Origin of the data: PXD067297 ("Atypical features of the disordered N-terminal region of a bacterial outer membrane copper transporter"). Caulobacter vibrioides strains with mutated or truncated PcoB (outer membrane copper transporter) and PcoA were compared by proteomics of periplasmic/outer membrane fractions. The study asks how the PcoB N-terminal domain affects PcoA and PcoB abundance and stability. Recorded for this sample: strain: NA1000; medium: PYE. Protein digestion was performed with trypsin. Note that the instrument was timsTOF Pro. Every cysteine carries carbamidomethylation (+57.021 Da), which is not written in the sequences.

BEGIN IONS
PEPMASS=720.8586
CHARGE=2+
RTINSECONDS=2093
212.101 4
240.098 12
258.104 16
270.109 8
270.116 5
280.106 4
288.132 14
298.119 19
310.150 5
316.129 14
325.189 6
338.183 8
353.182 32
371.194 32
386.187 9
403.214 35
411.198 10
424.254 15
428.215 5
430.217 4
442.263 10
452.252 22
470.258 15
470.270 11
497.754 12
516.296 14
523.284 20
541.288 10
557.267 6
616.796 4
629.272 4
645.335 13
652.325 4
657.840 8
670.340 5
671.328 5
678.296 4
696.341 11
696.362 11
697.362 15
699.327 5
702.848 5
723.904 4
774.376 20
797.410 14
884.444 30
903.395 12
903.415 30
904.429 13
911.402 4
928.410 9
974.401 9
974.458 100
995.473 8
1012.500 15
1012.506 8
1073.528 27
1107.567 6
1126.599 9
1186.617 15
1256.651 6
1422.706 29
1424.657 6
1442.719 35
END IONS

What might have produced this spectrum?
EWLQSTGTSLYR
Estimated confidence: 99%

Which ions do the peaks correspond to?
{"338.183": "y2", "696.362": "y6", "797.410": "y7", "884.444": "y8", "1012.506": "y9", "316.129": "b2", "557.267": "b4", "903.415": "b8", "995.473": "y9-NH3", "497.754": "y9-H2O(2+)", "1107.567": "y10-H2O", "298.119": "b2-H2O", "411.198": "b3-H2O", "288.132": "a2"}

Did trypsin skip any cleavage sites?
Zero missed sites.

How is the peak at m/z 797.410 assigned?
At m/z 797.410: y7, corresponding to the last 7 residues (TGTSLYR), charge 1+.